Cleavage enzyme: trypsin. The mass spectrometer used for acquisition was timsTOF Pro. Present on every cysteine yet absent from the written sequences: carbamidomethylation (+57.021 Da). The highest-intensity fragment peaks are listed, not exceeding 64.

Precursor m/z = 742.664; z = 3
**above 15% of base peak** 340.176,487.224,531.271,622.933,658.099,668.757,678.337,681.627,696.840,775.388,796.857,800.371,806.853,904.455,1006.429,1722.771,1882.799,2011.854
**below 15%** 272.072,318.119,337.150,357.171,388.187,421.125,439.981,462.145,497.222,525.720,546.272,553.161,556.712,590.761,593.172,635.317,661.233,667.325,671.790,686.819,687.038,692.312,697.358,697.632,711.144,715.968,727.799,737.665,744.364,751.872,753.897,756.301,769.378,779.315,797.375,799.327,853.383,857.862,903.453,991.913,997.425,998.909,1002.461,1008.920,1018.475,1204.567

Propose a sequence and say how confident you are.
TIECMSDGKWDQPFPVCR (confidence 99%)

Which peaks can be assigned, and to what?
318.119 y2-NH3, 531.271 y4, 678.337 y5, 686.819 y11-NH3++, 775.388 y6, 853.383 y14-NH3++, 903.453 y7, 997.425 y16-H2O++, 1006.429 y16++, 1018.475 y8, 1204.567 y9, 1722.771 y14, 1882.799 y15, 2011.854 y16

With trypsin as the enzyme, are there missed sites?
Number missed: 1, directly after K9.